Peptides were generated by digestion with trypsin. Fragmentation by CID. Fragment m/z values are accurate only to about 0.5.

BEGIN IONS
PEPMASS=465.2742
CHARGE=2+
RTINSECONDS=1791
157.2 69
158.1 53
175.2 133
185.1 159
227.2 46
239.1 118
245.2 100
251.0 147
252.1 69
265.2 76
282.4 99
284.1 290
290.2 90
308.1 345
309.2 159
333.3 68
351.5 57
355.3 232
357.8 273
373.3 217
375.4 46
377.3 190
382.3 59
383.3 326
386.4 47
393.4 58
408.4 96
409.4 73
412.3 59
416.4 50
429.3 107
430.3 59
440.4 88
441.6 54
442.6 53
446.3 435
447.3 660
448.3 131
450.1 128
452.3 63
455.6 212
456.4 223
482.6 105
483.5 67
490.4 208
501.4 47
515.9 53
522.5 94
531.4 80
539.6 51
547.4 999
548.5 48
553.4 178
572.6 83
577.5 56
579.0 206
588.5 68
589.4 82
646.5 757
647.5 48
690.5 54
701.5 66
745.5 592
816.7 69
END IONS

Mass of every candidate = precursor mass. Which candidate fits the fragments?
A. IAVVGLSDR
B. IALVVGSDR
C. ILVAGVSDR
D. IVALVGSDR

Answer: A

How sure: confident, 99%
Assigned peaks: 175.2: y1, 290.2: y2, 377.3: y3, 490.4: y4, 547.4: y5, 646.5: y6, 745.5: y7, 373.3: y7^2+, 816.7: y8, 185.1: b2, 284.1: b3, 383.3: b4, 440.4: b5, 553.4: b6, 355.3: a4, 412.3: a5, 456.4: p-H2O^2+, 548.5: y5 isotope, 647.5: y6 isotope